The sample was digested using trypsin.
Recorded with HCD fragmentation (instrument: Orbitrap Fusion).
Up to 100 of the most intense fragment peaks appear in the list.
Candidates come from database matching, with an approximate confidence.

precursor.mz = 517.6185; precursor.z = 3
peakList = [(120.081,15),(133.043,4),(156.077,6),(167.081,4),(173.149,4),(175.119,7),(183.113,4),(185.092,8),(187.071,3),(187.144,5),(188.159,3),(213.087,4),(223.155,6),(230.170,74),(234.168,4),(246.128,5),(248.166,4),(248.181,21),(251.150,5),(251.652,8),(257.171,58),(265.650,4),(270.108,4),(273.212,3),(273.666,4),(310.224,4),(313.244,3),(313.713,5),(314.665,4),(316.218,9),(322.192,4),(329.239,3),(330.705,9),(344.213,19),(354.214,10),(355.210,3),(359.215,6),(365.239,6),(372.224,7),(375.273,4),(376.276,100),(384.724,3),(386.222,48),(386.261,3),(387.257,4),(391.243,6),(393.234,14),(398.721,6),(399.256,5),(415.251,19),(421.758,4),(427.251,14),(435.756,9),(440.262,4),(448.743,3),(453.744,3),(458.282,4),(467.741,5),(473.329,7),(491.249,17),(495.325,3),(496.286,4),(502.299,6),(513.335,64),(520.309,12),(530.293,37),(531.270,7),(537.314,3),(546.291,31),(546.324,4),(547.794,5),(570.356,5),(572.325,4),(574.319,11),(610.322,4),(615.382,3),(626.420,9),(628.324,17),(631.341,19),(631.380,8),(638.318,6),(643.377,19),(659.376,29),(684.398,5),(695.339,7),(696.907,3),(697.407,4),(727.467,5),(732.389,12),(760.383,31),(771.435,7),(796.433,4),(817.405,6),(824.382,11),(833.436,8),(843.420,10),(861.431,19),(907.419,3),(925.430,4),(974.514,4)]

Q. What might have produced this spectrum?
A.
- [TMT6plex]-NM[Oxidation]FGETLHK[TMT6plex]: 99%

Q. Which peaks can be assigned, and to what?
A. 376.276 y1; 513.335 y2; 257.171 y2(2+); 626.420 y3; 313.713 y3(2+); 727.467 y4; 344.213 b1; 491.249 b2; 638.318 b3; 695.339 b4; 824.382 b5; 925.430 b6; 495.325 y2-18; 427.251 b2-64; 574.319 b3-64; 631.341 b4-64; 760.383 b5-64; 861.431 b6-64; 907.419 b6-18; 974.514 b7-64; 316.218 a1; 610.322 a3; 496.286 precursor-64(3+); 120.081 immonium F; 230.170 whole tag

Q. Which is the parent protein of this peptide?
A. Neurofibromin (Nf1, P97526), residues 441 to 449.

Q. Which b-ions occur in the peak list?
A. b1, b2, b3, b4, b5 and b6.